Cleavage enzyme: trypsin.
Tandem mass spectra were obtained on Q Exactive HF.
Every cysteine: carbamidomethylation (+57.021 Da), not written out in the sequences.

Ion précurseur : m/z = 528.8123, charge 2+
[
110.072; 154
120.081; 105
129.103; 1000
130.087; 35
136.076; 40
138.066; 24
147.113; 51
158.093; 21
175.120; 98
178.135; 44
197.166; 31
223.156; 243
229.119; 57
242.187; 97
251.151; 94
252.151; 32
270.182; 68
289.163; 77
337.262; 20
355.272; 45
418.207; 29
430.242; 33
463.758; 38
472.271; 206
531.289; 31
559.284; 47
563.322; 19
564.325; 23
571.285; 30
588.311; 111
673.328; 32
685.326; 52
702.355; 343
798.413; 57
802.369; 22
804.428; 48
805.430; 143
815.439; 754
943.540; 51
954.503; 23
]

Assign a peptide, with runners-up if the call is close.
IKLNGLENR, 99%

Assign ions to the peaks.
815.439 y7+, 702.355 y6+, 472.271 y8++, 588.311 y5+, 175.120 y1+, 242.187 b2+, 289.163 y2+, 798.413 y7-NH3+, 685.326 y6-NH3+, 943.540 y8+, 355.272 b3+, 463.758 y8-NH3++, 531.289 y4+, 571.285 y5-NH3+, 418.207 y3+, 158.093 y1-NH3+, 337.262 b3-H2O+

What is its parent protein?
Filamin-B (FLNB, O75369), residues 947 to 955.